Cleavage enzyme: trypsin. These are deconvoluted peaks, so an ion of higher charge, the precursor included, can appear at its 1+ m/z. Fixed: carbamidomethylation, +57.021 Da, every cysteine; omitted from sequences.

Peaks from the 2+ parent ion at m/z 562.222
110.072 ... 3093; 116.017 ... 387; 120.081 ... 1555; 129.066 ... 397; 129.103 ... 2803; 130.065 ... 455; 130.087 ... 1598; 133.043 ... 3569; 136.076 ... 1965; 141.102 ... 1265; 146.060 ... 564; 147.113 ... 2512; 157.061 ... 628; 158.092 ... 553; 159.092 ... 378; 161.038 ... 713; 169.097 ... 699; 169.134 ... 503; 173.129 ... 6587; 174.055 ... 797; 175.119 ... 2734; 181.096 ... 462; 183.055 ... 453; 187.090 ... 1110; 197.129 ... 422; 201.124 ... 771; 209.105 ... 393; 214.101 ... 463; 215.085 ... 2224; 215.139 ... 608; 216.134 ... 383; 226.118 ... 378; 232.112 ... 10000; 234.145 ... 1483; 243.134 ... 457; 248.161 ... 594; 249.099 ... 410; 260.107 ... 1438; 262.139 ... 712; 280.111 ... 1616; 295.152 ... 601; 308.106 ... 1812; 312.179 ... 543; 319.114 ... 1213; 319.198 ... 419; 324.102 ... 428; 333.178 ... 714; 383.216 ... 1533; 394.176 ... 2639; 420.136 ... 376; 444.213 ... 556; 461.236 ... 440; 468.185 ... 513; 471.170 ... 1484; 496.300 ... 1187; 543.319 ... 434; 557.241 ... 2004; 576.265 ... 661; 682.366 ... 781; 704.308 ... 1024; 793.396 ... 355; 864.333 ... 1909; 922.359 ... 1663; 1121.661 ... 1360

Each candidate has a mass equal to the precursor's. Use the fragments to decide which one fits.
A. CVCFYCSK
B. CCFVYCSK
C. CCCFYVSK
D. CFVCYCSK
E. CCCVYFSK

The peptide is CVCFYCSK (A).

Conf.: almost certain
Identified fragments:
- y1+, 147.113
- y2+, 234.145
- y3+, 394.176
- y4+, 557.241
- y5+, 704.308
- y6+, 864.333
- b2+, 260.107
- b3+, 420.136
- y1-H2O+, 129.103
- y1-NH3+, 130.087
- y2-H2O+, 216.134
- a1+, 133.043
- a2+, 232.112
- int CFY, 471.170
- imm F, 120.081
- imm Y, 136.076